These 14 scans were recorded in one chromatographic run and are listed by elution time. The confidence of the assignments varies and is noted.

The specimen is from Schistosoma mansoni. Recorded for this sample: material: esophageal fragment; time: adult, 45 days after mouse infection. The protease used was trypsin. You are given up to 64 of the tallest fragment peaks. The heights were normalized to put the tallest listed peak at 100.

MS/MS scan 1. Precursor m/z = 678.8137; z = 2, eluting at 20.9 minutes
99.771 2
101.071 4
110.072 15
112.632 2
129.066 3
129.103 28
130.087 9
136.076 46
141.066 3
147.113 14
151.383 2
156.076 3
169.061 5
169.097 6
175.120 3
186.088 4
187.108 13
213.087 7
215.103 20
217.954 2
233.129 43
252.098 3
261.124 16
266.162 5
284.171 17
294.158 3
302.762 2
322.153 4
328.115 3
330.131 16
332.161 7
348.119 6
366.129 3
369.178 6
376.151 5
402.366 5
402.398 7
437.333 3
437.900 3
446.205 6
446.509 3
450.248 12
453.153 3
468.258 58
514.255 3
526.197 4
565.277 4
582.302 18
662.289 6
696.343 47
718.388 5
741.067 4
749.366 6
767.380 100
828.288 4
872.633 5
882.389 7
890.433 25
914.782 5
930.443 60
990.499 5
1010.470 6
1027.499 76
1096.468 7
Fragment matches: 147.113 [y_1], 284.171 [y_2], 468.258 [y_4], 582.302 [y_5], 696.343 [y_6], 767.380 [y_7], 930.443 [y_8], 1027.499 [y_9], 514.255 [y_9(2+)], 215.103 [b_2], 330.131 [b_3], 129.103 [y_1-H2O], 130.087 [y_1-NH3], 266.162 [y_2-H2O], 450.248 [y_4-H2O], 565.277 [y_5-NH3], 749.366 [y_7-H2O], 1010.470 [y_9-NH3], 187.108 [a_2], 186.088 [AN internal], 213.087 [DP internal], 233.129 [PY-CO internal], 261.124 [PY internal], 322.153 [PSH internal], 328.115 [DDP internal], 332.161 [PYA internal], 376.151 [DPY internal], 446.205 [PYAN internal], 110.072 [H immonium], 136.076 [Y immonium]
Best hit: VDDPYANNPSHK
Match confidence: confident, 99%
Mods: none
Formula: C58H85N17O21

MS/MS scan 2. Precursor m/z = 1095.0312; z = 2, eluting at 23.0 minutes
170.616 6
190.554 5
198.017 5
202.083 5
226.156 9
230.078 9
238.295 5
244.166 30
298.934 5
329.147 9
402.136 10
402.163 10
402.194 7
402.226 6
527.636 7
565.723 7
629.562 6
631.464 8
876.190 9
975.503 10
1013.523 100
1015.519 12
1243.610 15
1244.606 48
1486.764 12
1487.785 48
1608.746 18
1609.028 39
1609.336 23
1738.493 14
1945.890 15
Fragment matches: 244.166 [y_2], 1486.764 [y_13], 230.078 [b_2], 329.147 [b_3], 1945.890 [b_18], 226.156 [y_2-H2O], 202.083 [a_2]
Best hit: NDVGTSEPSSSTRPIEC(+57.02)KPK
Match confidence: tentative, 60%

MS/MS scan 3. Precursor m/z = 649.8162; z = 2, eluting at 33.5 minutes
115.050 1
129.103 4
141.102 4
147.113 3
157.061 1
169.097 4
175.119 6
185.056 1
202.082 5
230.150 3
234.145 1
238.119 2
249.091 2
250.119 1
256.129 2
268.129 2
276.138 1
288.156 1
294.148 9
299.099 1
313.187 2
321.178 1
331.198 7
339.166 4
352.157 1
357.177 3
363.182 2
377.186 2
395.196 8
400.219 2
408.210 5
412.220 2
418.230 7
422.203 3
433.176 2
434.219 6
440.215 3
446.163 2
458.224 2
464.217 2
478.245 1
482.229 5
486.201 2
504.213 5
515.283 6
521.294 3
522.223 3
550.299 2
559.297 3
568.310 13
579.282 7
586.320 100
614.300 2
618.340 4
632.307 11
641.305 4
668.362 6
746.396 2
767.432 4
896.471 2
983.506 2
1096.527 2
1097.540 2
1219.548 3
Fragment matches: 147.113 [y_1], 234.145 [y_2], 321.178 [y_3], 408.210 [y_4], 521.294 [y_5], 668.362 [y_6], 767.432 [y_7], 896.471 [y_8], 983.506 [y_9], 1097.540 [y_10], 202.082 [b_2], 129.103 [y_1-H2O], 185.056 [b_2-NH3], 299.099 [b_3-NH3], 641.305 [prec-NH3(2+)]
Best hit: SNNSEVFLSSSK
Match confidence: fairly confident, 90%
Mods: none
Formula: C54H87N15O22

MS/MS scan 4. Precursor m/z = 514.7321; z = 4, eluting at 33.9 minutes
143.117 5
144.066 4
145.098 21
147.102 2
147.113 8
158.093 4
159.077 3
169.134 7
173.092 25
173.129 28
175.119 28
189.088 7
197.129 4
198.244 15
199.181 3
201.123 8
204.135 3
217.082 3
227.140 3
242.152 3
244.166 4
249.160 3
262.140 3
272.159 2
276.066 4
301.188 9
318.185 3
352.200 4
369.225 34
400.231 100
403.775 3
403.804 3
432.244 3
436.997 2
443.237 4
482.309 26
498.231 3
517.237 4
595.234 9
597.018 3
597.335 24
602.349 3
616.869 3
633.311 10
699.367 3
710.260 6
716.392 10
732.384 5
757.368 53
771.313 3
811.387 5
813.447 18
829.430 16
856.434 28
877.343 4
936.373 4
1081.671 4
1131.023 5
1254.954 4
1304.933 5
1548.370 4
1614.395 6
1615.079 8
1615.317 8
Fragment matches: 175.119 [y_1], 595.234 [y_4], 710.260 [y_5], 771.313 [y_12(2+)], 201.123 [b_2], 272.159 [b_3], 158.093 [y_1-NH3], 517.237 [y_8-NH3(2+)], 173.129 [a_2], 244.166 [a_3]
Best hit: LSASRDEC(+57.02)SALRDEMC(+57.02)R
Match confidence: fairly confident, 90%
Mods: carbamidomethylation on C8 and carbamidomethylation on C16
Formula: C78H134N28O31S3
Probable second peptide in the scan: TAVC(+57.02)DIPPR (2+, m/z 514.76): 173.092 [b_2], 369.225 [y_3], 482.309 [y_4], 597.335 [y_5], 757.368 [y_6], 856.434 [y_7]

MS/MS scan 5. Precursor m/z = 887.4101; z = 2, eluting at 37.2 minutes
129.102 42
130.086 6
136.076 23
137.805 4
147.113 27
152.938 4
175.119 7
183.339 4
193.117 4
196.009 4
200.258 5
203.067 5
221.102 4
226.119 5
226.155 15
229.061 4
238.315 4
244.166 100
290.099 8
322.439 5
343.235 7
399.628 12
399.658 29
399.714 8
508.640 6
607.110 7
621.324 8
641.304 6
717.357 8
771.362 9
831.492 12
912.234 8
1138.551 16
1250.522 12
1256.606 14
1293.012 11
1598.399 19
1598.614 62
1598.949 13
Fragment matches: 147.113 [y_1], 244.166 [y_2], 343.235 [y_3], 1256.606 [y_10], 203.067 [b_2], 290.099 [b_3], 129.102 [y_1-H2O], 130.086 [y_1-NH3], 226.155 [y_2-H2O], 1250.522 [b_11-H2O], 136.076 [Y immonium]
Best hit: SDSLDDYNKETYVPK
Match confidence: fairly confident, 90%
Mods: none
Formula: C77H116N18O30

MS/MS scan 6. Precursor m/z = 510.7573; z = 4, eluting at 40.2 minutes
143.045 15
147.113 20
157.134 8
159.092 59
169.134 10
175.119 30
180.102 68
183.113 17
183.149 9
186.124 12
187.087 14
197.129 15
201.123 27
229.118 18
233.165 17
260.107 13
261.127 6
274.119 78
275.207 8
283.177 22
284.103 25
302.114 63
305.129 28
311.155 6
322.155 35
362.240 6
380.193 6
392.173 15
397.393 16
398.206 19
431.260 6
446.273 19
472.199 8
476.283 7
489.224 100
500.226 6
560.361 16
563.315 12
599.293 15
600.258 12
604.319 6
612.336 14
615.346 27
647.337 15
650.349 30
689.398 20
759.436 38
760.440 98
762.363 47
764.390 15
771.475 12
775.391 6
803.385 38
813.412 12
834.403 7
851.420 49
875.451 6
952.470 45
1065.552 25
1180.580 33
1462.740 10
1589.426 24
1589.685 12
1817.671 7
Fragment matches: 147.113 [y_1], 275.207 [y_2], 362.240 [y_3], 476.283 [y_4], 563.315 [y_5], 650.349 [y_6], 764.390 [y_7], 851.420 [y_8], 952.470 [y_9], 1065.552 [y_10], 1180.580 [y_11], 1462.740 [y_14], 813.412 [y_15(2+)], 229.118 [b_2], 834.403 [y_8-NH3], 201.123 [a_2], 283.177 [PGK internal], 398.206 [PGKD internal], 612.336 [PGKDLT internal], 159.092 [W immonium]
Best hit: IDWYPGKDLTSNSSNSKK
Match confidence: confident, 99%
Mods: none
Formula: C89H138N24O31

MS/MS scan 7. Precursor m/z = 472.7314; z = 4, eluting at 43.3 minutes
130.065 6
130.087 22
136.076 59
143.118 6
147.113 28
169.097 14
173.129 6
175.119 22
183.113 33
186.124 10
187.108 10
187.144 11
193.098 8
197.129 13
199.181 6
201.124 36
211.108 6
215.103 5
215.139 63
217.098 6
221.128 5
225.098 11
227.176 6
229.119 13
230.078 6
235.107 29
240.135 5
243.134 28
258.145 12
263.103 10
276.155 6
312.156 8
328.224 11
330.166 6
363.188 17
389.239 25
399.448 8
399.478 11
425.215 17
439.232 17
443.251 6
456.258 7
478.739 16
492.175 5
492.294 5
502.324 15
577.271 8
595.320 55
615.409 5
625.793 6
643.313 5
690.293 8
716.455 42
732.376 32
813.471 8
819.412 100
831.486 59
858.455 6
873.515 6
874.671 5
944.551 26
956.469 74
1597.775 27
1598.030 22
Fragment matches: 175.119 [y_1], 425.215 [y_3], 595.320 [y_5], 732.376 [y_6], 819.412 [y_7], 956.469 [y_8], 478.739 [y_8(2+)], 243.134 [b_2], 215.139 [a_2], 240.135 [GIS-H2O internal], 258.145 [GIS internal], 492.175 [DFDN internal], 136.076 [Y immonium]
Best hit: LEVDFDNVHSHGISYR
Match confidence: fairly confident, 90%
Mods: none
Formula: C83H122N24O27

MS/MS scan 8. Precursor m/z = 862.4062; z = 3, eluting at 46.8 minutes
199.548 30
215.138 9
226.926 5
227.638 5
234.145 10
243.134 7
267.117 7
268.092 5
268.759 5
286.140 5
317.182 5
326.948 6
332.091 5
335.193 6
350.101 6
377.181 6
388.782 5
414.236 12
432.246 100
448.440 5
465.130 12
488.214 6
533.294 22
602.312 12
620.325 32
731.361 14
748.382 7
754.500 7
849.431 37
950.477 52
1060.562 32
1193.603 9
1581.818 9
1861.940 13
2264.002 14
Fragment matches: 234.145 [y_2], 335.193 [y_3], 432.246 [y_4], 533.294 [y_5], 620.325 [y_6], 748.382 [y_7], 849.431 [y_8], 950.477 [y_9], 350.101 [b_3], 465.130 [b_4], 317.182 [y_3-H2O], 414.236 [y_4-H2O], 602.312 [y_6-H2O], 731.361 [y_7-NH3], 332.091 [b_3-H2O], 215.138 [LT internal], 243.134 [LE internal], 286.140 [STP internal]
Best hit: DSM(+15.99)DLDVKDTSGLELTTQSTPTSK
Match confidence: fairly confident, 90%
Mods: oxidation on M3
Formula: C105H177N27O46S

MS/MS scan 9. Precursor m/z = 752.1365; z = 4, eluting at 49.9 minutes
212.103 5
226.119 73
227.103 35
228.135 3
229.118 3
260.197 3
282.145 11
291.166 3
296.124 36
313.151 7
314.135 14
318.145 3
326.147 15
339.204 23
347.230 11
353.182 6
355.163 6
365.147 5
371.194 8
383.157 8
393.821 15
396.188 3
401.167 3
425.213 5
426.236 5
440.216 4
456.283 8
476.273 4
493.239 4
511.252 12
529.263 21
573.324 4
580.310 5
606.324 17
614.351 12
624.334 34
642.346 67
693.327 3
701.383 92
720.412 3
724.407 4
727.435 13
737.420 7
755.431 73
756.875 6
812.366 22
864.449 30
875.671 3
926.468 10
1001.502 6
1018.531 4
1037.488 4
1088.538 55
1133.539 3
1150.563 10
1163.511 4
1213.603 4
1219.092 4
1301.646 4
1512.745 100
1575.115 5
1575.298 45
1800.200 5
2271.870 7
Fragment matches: 260.197 [y_2], 347.230 [y_3], 476.273 [y_4], 701.383 [y_6], 864.449 [y_7], 1001.502 [y_8], 1088.538 [y_9], 1301.646 [y_11], 1512.745 [y_13], 756.875 [y_13(2+)], 642.346 [b_7], 755.431 [b_8], 624.334 [b_7-H2O], 737.420 [b_8-H2O], 614.351 [a_7], 727.435 [a_8], 212.103 [PN internal], 226.119 [PQ internal], 227.103 [PE internal], 296.124 [PES-H2O internal], 313.151 [SPQ internal], 314.135 [PES internal], 326.147 [PNN internal], 339.204 [PQL internal], 355.163 [PQE internal], 371.194 [PTTA internal], 401.167 [PESS internal], 425.213 [PNNV internal], 426.236 [SPQL internal], 529.263 [PTTASA internal]
Best hit: IPTTASALPESSPQLPNNVSHYPQESLK
Match confidence: fairly confident, 90%
Mods: none
Formula: C132H209N35O45

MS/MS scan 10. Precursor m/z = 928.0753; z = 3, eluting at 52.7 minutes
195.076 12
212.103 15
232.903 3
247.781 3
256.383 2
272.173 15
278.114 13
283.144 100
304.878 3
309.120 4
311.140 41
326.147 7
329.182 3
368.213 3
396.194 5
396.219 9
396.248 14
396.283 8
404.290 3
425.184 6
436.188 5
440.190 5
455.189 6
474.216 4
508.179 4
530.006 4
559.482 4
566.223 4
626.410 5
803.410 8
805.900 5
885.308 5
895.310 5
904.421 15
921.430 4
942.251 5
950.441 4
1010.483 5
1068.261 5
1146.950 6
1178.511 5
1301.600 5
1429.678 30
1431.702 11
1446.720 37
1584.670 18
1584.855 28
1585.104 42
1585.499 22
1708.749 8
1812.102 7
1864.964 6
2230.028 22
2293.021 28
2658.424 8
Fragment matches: 272.173 [y_2], 1446.720 [y_12], 311.140 [b_2], 425.184 [b_3], 1429.678 [y_12-NH3], 283.144 [a_2], 326.147 [NPN internal], 440.190 [NPNN internal], 455.189 [PNNE internal]
Best hit: FYNPNNEM(+15.99)M(+15.99)YPGEENLMFTRPR
Match confidence: tentative, 60%

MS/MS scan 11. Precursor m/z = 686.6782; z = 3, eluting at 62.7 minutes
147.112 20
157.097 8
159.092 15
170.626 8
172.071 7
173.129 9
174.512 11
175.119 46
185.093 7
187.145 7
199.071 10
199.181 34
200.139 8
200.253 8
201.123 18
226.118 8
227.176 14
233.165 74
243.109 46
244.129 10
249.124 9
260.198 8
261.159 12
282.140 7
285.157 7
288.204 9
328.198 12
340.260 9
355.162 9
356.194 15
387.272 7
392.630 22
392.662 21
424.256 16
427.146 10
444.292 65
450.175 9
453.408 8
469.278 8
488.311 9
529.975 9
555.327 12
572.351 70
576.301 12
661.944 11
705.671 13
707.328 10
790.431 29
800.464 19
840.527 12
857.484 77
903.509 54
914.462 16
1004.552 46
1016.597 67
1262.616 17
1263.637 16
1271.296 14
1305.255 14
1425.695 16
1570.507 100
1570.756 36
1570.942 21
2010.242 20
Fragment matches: 175.119 [y_1], 288.204 [y_2], 387.272 [y_3], 444.292 [y_4], 572.351 [y_5], 800.464 [y_7], 857.484 [y_8], 1004.552 [y_9], 1425.695 [y_12], 261.159 [b_2], 555.327 [y_5-NH3], 233.165 [a_2], 285.157 [QGV internal]
Best hit: IFEDKYEEFGDIQGVLR
Match confidence: confident, 99%
Mods: none
Formula: C94H140N22O30

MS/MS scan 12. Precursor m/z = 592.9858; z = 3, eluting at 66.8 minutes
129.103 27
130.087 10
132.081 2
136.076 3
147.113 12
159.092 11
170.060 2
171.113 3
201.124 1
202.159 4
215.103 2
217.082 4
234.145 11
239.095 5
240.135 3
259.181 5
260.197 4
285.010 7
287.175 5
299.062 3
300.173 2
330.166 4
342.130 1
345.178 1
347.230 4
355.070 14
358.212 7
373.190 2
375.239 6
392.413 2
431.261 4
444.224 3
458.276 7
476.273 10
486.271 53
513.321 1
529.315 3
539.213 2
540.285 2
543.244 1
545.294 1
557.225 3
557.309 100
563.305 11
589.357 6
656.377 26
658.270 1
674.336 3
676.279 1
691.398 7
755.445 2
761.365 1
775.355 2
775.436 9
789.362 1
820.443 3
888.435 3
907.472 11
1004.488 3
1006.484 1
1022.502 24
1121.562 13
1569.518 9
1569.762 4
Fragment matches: 147.113 [y_1], 345.178 [y_6(2+)], 1022.502 [y_8], 1121.562 [y_9], 656.377 [b_6], 755.445 [b_7], 129.103 [y_1-H2O], 130.087 [y_1-NH3], 1004.488 [y_8-H2O], 159.092 [W immonium]
Best hit: FNLIAPVWFEVQGEK
Match confidence: tentative, 40%
Could also be: M(+15.99)AMRVSARYFSLLSK via the M+1 peak [doubtful, 5%]
Probable second peptide in the scan: NPEDTLSSGVWLSELK (3+, m/z 592.30): 260.197 [y_2], 476.273 [y_4], 557.225 [b_5], 589.357 [y_5], 775.436 [y_6]

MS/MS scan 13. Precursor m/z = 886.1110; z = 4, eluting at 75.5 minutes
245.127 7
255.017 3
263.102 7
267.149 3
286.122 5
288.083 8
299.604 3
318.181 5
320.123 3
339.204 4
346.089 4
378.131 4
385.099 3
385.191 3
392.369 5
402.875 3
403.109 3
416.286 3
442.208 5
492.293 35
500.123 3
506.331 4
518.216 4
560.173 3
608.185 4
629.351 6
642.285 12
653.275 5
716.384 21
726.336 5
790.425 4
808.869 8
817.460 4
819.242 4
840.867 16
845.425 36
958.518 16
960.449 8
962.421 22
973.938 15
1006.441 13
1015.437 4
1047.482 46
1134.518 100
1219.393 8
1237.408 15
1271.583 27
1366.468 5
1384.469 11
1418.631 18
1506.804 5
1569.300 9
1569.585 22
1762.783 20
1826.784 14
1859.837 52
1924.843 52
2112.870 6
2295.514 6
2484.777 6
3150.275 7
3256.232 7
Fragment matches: 492.293 [y_4], 629.351 [y_5], 716.384 [y_6], 845.425 [y_7], 960.449 [y_8], 1047.482 [y_9], 1134.518 [y_10], 1271.583 [y_11], 1418.631 [y_12], 1826.784 [y_16], 962.421 [y_17(2+)], 318.181 [b_3], 1237.408 [b_12], 1384.469 [b_13], 1762.783 [y_16-CH4SO], 1859.837 [y_17-CH4SO], 1219.393 [b_12-H2O], 1366.468 [b_13-H2O], 245.127 [PF internal], 263.102 [FD internal], 288.083 [DDG internal], 320.123 [DGF internal], 346.089 [DDD internal], 378.131 [FDD internal], 403.109 [DDDG internal], 653.275 [PFGGM(+15.99)F internal]
Best hit: GLFDDDDGDDDGFFSPFGGM(+15.99)FHSSDESHGFIR
Match confidence: fairly confident, 90%
Mods: oxidation on M20
Formula: C155H205N39O56S

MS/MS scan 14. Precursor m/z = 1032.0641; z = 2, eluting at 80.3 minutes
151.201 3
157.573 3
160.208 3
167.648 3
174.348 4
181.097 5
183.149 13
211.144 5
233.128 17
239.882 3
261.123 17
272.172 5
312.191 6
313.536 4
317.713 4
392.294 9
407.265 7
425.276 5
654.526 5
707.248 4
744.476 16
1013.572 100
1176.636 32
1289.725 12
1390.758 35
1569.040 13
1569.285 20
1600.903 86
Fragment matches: 272.172 [y_2], 744.476 [y_6], 1013.572 [y_9], 1176.636 [y_10], 1289.725 [y_11], 1390.758 [y_12], 1600.903 [y_14], 183.149 [PI-CO internal], 211.144 [PI internal], 233.128 [PY-CO internal], 261.123 [PY internal], 312.191 [PIT internal], 425.276 [PITL internal]
Best hit: TTPYPITLYPGDLLFVPR
Match confidence: fairly confident, 90%
Mods: none
Formula: C100H151N21O26